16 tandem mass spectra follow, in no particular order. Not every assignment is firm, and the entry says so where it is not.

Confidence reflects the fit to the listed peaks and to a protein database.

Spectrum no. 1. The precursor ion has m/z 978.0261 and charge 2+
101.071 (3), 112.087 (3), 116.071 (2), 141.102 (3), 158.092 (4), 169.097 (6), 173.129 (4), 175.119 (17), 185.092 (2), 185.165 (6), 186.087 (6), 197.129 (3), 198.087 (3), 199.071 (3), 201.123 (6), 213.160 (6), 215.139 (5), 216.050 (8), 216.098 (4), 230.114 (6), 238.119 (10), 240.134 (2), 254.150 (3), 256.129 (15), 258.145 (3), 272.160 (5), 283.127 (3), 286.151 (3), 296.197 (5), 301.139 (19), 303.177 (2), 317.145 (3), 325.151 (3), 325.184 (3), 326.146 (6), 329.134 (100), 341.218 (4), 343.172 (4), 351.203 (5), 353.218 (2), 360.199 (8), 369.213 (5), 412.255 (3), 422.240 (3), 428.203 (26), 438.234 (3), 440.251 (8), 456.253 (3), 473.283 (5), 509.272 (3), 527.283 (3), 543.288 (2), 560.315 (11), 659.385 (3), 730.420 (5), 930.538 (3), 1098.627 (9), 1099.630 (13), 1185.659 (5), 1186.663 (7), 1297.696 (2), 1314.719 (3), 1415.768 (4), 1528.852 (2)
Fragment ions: {"175.119": "y1", "730.420": "y7", "158.092": "y1-NH3", "659.385": "y6", "101.071": "imm Q", "112.087": "imm R-NH3", "930.538": "y9"}
Match: (tmt)-M(ox)YDSVLALSAALQATR
Probability correct: 90%

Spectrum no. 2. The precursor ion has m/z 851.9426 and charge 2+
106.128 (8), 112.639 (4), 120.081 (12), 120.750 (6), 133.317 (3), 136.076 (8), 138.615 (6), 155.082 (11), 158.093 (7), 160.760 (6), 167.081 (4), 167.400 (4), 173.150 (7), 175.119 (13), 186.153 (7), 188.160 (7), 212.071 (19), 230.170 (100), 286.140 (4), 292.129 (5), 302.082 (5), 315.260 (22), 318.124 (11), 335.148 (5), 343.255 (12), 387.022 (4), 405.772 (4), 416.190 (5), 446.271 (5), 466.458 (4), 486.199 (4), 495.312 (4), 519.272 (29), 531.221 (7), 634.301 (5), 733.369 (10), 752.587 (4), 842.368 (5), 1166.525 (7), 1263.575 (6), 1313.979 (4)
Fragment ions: {"230.170": "cleaved tag", "519.272": "y4", "315.260": "a1", "175.119": "y1", "343.255": "b1", "120.081": "imm F", "318.124": "y2-NH3", "733.369": "y6", "531.221": "internal PGFND", "158.093": "y1-NH3", "1166.525": "y10", "1263.575": "y11", "634.301": "y5", "335.148": "y2", "416.190": "y7-NH3²⁺", "286.140": "internal VDA"}
Match: (tmt)-LPPGFNDVDALC(cam)R
Probability correct: 99%

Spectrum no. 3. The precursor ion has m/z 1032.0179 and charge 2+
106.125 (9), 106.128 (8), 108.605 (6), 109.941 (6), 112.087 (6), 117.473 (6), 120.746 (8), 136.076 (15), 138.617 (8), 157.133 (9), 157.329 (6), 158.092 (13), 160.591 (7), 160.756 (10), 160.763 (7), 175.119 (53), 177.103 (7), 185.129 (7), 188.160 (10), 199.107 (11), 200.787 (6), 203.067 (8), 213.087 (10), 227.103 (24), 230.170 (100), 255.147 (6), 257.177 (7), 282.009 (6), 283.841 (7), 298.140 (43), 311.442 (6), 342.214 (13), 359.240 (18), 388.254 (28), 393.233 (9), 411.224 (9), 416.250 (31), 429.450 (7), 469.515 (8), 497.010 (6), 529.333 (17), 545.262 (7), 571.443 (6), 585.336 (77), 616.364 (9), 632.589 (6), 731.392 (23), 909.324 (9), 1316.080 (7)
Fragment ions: {"230.170": "cleaved tag", "585.336": "y5", "175.119": "y1", "298.140": "internal PEA", "416.250": "b1", "388.254": "a1", "227.103": "internal PE", "731.392": "b4", "359.240": "y3", "529.333": "b2", "136.076": "imm Y", "342.214": "y3-NH3", "158.092": "y1-NH3", "199.107": "internal PE-CO", "213.087": "internal PD", "411.224": "internal PEAL", "157.133": "internal AL-CO", "616.364": "b3", "203.067": "internal SD", "185.129": "internal AL", "112.087": "imm R-NH3"}
Match: (tmt)-WISDYADSVPDPEALR
Probability correct: 90%

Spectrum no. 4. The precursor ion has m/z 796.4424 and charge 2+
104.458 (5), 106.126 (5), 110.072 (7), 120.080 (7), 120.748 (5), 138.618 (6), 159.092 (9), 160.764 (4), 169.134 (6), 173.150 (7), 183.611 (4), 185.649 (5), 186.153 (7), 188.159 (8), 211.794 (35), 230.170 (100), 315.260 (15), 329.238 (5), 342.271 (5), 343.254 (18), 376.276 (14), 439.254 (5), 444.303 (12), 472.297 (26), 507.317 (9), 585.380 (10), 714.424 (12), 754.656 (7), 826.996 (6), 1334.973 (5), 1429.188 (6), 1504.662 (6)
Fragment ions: {"230.170": "cleaved tag", "472.297": "b2", "343.254": "b1", "315.260": "a1", "376.276": "y1", "444.303": "a2", "714.424": "b4", "585.380": "b3", "507.317": "y2"}
Match: (tmt)-LELEENQMK(tmt)
Probability correct: 99%

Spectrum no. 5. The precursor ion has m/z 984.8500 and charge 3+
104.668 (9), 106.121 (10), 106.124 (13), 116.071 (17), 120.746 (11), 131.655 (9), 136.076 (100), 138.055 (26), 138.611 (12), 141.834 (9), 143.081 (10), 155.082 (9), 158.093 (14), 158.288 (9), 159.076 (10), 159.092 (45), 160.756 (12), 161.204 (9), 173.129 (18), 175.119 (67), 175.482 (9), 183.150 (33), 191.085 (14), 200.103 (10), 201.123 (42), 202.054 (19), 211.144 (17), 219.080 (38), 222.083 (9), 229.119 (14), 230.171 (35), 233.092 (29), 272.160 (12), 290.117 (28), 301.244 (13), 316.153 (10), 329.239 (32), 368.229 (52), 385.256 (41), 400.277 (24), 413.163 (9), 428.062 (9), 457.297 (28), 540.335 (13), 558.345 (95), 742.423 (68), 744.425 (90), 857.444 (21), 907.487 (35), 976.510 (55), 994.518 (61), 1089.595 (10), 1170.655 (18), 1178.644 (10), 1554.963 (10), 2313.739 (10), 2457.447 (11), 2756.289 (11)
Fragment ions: {"136.076": "imm Y", "558.345": "b4", "744.425": "b5", "742.423": "y7", "175.119": "y1", "994.518": "b7", "976.510": "b7-H2O", "368.229": "y3-NH3", "159.092": "imm W", "201.123": "internal SL", "385.256": "y3", "219.080": "internal AM(ox)", "907.487": "b6", "230.171": "cleaved tag", "183.150": "internal PL-CO", "329.239": "b1", "290.117": "internal AM(ox)A", "457.297": "b3", "400.277": "b2", "857.444": "y8", "173.129": "internal SL-CO", "1170.655": "y11", "211.144": "internal PL", "191.085": "internal AM(ox)-CO", "229.119": "internal DI", "158.093": "y1-NH3", "301.244": "a1", "540.335": "b4-H2O", "272.160": "internal SLA", "1089.595": "b8-H2O", "159.076": "internal GT", "200.103": "internal AQ", "143.081": "internal AA", "316.153": "internal SDI", "1178.644": "b9"}
Match: (tmt)-VAGTWYSLAM(ox)AASDISLLDAQSAPLR
Probability correct: 99%

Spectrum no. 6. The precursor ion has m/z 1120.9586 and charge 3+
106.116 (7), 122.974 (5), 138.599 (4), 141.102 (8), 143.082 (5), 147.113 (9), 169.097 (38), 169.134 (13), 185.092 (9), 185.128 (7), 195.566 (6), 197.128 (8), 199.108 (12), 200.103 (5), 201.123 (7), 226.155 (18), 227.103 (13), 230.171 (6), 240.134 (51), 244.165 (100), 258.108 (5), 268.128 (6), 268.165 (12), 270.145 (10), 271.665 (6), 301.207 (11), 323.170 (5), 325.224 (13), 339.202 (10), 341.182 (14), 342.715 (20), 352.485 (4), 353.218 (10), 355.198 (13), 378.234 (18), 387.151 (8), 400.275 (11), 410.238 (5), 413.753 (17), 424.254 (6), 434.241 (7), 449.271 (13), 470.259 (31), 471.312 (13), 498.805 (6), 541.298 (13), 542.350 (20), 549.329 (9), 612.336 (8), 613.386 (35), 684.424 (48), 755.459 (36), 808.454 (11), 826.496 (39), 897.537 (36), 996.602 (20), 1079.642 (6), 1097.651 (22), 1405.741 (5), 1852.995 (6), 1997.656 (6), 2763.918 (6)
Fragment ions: {"684.424": "b5", "755.459": "b6", "613.386": "b4", "400.275": "b2", "301.207": "b1", "230.171": "cleaved tag"}
Match: (tmt)-AVVNAAIPAYHLRDLIK(tmt)SMLHDDPSR
Probability correct: 60%

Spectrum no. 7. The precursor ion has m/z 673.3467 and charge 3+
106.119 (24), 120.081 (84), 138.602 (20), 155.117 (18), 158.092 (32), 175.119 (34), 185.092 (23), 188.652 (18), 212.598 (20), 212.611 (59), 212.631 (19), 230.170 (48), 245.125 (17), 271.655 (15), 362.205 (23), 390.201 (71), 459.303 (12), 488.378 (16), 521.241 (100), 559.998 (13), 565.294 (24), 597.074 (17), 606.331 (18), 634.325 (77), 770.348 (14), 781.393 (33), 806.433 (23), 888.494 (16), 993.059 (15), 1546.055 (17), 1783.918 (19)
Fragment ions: {"521.241": "b2", "120.081": "imm F", "634.325": "b3", "390.201": "b1", "230.170": "cleaved tag", "175.119": "y1", "781.393": "b4", "158.092": "y1-NH3", "565.294": "y5", "362.205": "a1", "806.433": "y7", "606.331": "a3", "245.125": "y2-NH3"}
Match: (tmt)-C(cam)MLFSSGTVQLTTTSR
Probability correct: 90%

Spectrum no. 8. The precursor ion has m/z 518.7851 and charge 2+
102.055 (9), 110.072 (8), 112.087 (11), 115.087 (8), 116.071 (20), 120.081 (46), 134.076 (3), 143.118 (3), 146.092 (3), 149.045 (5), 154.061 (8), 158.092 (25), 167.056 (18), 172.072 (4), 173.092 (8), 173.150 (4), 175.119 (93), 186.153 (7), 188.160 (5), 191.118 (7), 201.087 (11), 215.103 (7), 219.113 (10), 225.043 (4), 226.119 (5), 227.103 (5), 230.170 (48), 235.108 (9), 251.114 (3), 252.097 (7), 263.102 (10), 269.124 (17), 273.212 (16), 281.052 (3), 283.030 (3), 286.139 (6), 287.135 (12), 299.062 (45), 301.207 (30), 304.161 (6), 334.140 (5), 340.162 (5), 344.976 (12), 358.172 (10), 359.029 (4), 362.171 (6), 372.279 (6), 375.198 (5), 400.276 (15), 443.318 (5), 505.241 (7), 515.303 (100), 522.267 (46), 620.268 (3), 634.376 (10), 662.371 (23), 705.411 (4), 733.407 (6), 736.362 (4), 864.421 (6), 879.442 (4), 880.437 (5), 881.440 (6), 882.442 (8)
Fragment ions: {"515.303": "b3", "175.119": "y1", "230.170": "cleaved tag", "522.267": "y4", "120.081": "imm F", "301.207": "b1", "158.092": "y1-NH3", "662.371": "b4", "273.212": "a1", "400.276": "b2", "287.135": "y2-NH3", "112.087": "imm R-NH3", "201.087": "internal AE", "219.113": "internal FA", "634.376": "a4", "263.102": "internal DF", "358.172": "y3-NH3", "102.055": "imm E", "235.108": "internal DF-CO", "173.092": "internal AE-CO", "215.103": "internal VD", "191.118": "internal FA-CO", "505.241": "y4-NH3", "372.279": "a2", "362.171": "internal VDF", "733.407": "b5", "304.161": "y2", "375.198": "y3", "334.140": "internal DFA", "705.411": "a5", "736.362": "y6", "620.268": "y5-NH3"}
Match: (tmt)-AVDFAER
Probability correct: 99%

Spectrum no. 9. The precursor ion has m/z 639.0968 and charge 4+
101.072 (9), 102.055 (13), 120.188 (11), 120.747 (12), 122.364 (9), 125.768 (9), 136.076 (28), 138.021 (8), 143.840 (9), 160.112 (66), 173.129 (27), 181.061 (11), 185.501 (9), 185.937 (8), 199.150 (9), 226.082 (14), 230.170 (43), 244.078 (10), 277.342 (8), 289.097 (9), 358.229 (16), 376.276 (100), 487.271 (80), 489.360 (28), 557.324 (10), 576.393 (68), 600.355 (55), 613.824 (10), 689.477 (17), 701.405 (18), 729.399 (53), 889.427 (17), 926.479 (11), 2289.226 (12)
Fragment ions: {"376.276": "y1", "487.271": "b2", "576.393": "y3", "600.355": "b3", "729.399": "b4", "230.170": "cleaved tag", "136.076": "imm Y", "489.360": "y2", "701.405": "a4", "689.477": "y4", "889.427": "b5", "358.229": "b1", "102.055": "imm E", "289.097": "internal C(cam)Q", "101.072": "imm Q"}
Match: (tmt)-QEIEC(cam)QNQEYSLLLSIK(tmt)
Probability correct: 99%

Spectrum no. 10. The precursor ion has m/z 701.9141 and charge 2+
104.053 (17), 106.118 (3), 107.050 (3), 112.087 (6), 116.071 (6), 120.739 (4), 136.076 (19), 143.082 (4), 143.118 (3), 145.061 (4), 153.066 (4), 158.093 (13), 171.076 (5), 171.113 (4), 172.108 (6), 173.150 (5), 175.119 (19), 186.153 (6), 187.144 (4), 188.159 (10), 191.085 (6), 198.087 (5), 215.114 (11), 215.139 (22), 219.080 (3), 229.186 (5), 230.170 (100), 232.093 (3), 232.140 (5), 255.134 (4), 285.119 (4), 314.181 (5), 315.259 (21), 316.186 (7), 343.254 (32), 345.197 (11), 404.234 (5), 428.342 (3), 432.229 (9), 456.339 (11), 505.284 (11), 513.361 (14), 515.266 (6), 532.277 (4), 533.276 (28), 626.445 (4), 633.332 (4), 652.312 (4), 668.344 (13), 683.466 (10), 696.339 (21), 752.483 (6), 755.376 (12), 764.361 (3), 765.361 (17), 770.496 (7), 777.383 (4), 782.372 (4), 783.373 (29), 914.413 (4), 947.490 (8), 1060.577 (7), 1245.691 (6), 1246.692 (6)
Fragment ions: {"230.170": "cleaved tag", "343.254": "b1", "315.259": "a1", "175.119": "y1", "513.361": "b3", "158.093": "y1-NH3", "456.339": "b2", "215.114": "y2-NH3", "683.466": "b5", "947.490": "y11", "1060.577": "y12", "770.496": "b6", "112.087": "imm R-NH3", "752.483": "b6-H2O", "314.181": "y3-NH3", "232.140": "y2", "626.445": "b4", "777.383": "y9", "633.332": "y7", "232.093": "internal SGS", "428.342": "a2"}
Match: (tmt)-LLGLGSASGSVGR
Probability correct: 99%

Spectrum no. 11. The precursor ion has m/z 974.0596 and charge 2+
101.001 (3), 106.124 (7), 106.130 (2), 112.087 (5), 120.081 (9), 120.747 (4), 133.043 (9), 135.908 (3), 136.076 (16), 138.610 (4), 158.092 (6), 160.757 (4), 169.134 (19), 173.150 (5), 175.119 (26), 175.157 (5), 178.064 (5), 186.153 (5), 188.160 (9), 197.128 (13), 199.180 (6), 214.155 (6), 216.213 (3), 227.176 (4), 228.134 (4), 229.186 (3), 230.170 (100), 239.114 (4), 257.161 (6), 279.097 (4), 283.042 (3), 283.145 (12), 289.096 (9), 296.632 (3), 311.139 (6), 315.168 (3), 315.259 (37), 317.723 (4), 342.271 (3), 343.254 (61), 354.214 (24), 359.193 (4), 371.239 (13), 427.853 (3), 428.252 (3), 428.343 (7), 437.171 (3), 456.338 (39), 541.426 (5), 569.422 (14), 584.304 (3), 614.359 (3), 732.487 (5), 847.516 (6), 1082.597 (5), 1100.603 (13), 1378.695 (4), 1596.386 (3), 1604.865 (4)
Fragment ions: {"230.170": "cleaved tag", "343.254": "b1", "456.338": "b2", "315.259": "a1", "175.119": "y1", "354.214": "y3-NH3", "169.134": "internal VP-CO", "136.076": "imm Y", "569.422": "b3", "197.128": "internal VP", "371.239": "y3", "1100.603": "y11", "428.343": "a2", "199.180": "internal LI-CO", "847.516": "b5", "257.161": "y2-NH3", "158.092": "y1-NH3", "1082.597": "y11-H2O", "732.487": "b4", "541.426": "a3", "112.087": "imm R-NH3", "1378.695": "y13", "227.176": "internal LI", "1604.865": "y15", "279.097": "internal YD", "228.134": "internal NL", "614.359": "y6", "315.168": "internal SNL"}
Match: (tmt)-LLIYDTSNLASGVPVR
Probability correct: 99%

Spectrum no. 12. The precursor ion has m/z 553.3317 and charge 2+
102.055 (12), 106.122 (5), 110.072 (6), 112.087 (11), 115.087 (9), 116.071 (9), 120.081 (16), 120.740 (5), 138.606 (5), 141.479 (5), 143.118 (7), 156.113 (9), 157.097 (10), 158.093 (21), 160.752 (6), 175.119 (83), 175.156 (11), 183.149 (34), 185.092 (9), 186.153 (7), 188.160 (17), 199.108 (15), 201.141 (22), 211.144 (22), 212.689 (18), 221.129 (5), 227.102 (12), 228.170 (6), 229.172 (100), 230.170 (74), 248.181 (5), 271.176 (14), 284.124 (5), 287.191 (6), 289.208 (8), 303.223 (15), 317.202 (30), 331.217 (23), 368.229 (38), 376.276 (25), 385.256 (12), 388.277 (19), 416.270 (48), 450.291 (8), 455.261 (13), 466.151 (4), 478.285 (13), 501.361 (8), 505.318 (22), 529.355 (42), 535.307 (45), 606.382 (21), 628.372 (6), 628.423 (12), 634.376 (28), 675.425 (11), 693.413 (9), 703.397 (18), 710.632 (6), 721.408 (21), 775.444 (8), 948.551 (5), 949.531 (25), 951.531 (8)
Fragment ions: {"175.119": "y1", "230.170": "cleaved tag", "535.307": "b3", "368.229": "y3-NH3", "634.376": "b4", "331.217": "b1", "606.382": "a4", "158.093": "y1-NH3", "721.408": "b5", "703.397": "b5-H2O", "120.081": "imm F", "303.223": "a1", "271.176": "y2-NH3", "455.261": "y4-NH3", "478.285": "b2", "385.256": "y3", "112.087": "imm R-NH3", "693.413": "a5", "775.444": "y7", "450.291": "a2", "628.372": "y6"}
Match: (tmt)-TFGVSPLR
Probability correct: 99%

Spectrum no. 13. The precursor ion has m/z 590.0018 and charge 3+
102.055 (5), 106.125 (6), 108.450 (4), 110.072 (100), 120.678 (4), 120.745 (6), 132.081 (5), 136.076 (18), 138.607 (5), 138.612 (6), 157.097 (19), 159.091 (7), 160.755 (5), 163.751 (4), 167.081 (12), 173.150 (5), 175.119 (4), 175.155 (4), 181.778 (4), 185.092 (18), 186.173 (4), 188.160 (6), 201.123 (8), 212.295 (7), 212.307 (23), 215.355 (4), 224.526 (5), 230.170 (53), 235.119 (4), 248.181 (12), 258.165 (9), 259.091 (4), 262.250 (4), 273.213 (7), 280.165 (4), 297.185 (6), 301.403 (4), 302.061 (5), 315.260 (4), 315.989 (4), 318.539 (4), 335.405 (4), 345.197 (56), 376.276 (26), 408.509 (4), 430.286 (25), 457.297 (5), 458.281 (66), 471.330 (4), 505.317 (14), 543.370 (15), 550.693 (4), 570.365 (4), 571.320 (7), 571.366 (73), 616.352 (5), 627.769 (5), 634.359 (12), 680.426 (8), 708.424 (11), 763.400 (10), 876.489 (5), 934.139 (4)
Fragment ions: {"110.072": "imm H", "571.366": "b3", "458.281": "b2", "345.197": "b1", "230.170": "cleaved tag", "376.276": "y1", "430.286": "a2", "157.097": "internal PS-CO", "185.092": "internal PS", "543.370": "a3", "505.317": "y2", "167.081": "internal PS-H2O", "634.359": "y3", "708.424": "b4", "763.400": "y4", "680.426": "a4", "201.123": "internal SL", "876.489": "y5", "616.352": "y3-H2O", "102.055": "imm E", "235.119": "internal HP", "259.091": "internal EE"}
Match: (tmt)-DLLHPSLEEEK(tmt)
Probability correct: 99%

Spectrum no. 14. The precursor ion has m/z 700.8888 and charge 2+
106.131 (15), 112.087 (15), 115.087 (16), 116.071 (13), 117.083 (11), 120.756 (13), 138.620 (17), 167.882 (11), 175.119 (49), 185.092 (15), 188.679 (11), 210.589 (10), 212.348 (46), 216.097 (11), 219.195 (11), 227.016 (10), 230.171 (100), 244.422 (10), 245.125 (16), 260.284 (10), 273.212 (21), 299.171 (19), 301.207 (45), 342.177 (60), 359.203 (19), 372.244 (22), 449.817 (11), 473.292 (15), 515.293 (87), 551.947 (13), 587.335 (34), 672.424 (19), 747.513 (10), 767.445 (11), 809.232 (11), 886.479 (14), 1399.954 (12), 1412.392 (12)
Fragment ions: {"230.171": "cleaved tag", "515.293": "y5", "342.177": "y3-NH3", "175.119": "y1", "301.207": "b1", "372.244": "b2", "273.212": "a1", "359.203": "y3", "245.125": "y2-NH3", "112.087": "imm R-NH3", "886.479": "b8"}
Match: (tmt)-AAAATAAEGVPSR
Probability correct: 90%

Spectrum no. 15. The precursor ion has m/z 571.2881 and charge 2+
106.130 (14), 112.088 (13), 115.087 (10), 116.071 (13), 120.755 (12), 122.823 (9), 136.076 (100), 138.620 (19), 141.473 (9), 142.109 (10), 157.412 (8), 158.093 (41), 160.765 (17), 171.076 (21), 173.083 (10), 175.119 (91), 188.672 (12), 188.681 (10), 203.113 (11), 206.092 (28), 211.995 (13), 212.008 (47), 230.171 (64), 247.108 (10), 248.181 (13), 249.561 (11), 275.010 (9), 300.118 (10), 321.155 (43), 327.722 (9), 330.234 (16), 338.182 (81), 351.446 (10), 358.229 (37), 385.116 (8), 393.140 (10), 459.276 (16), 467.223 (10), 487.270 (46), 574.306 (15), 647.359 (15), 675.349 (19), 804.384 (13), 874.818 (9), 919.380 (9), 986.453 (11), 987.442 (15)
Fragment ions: {"136.076": "imm Y", "175.119": "y1", "338.182": "y2", "230.171": "cleaved tag", "487.270": "b2", "321.155": "y2-NH3", "158.093": "y1-NH3", "358.229": "b1", "675.349": "b4", "330.234": "a1", "459.276": "a2", "574.306": "b3", "647.359": "a4", "112.088": "imm R-NH3", "804.384": "b5", "467.223": "y3"}
Match: (tmt)-QESTEYR
Probability correct: 99%

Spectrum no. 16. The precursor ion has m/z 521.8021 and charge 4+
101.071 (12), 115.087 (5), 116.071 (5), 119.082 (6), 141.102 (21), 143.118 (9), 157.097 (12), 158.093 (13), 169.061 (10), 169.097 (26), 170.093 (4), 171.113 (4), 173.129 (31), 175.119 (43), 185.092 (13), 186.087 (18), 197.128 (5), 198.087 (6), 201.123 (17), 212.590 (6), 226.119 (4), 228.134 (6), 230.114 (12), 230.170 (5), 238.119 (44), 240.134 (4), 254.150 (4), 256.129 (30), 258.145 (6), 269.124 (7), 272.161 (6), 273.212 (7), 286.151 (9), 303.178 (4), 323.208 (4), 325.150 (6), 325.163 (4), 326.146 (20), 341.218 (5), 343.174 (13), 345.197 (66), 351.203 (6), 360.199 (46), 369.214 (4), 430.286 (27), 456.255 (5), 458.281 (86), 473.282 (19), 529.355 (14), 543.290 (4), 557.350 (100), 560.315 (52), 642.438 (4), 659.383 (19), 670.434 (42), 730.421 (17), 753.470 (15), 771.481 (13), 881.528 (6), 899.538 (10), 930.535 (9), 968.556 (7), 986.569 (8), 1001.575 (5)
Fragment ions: {"557.350": "b3", "458.281": "b2", "345.197": "b1", "560.315": "y5", "360.199": "y3", "238.119": "internal SPA-H2O", "175.119": "y1", "670.434": "b4", "173.129": "internal SL-CO", "256.129": "internal SPA", "430.286": "a2", "169.097": "internal PA", "141.102": "internal PA-CO", "473.282": "y4", "659.383": "y6", "186.087": "internal GQ", "730.421": "y7", "201.123": "internal SL", "753.470": "b5-H2O", "529.355": "a3", "343.174": "y3-NH3", "158.093": "y1-NH3", "771.481": "b5", "185.092": "internal SP", "230.114": "internal TQ", "157.097": "internal SP-CO", "101.071": "imm Q", "899.538": "b6", "143.118": "internal AV-CO", "286.151": "y2-NH3", "930.535": "y9", "986.569": "b7", "968.556": "b7-H2O", "881.528": "b6-H2O", "272.161": "internal ASL", "258.145": "internal AVS", "1001.575": "y10", "230.170": "cleaved tag", "456.255": "y4-NH3", "171.113": "internal AV", "543.290": "y5-NH3", "303.178": "y2", "254.150": "internal ASL-H2O", "369.214": "internal PASL", "240.134": "internal AVS-H2O", "642.438": "a4"}
Match: (tmt)-DIVLTQSPASLAVSLGQR
Probability correct: 99%

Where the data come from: Sample origin: Homo sapiens. The study asks how N-glycosylation and ER quality control factors limit plasma membrane trafficking of PMP22 and its Charcot-Marie-Tooth disease variants. Myc-tagged wild type, glycosylation-deficient N41Q and unstable L16P PMP22 were expressed in HEK293 cells and co-immunoprecipitated with anti-myc beads; interacting proteins were quantified by TMT 6-plex against mock (untagged) controls. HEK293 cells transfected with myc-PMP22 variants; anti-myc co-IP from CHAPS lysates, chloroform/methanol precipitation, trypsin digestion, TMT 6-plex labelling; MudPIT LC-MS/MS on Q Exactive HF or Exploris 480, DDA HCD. Sample conditions: strain: HEK293; material: cell lysate; treatment: anti-myc co-immunoprecipitation (PMP22 bait); extract: anti-myc immunoprecipitate; method: TMT 6-plex, MudPIT LC-MS/MS. Digestion: trypsin. Fragmentation used: HCD.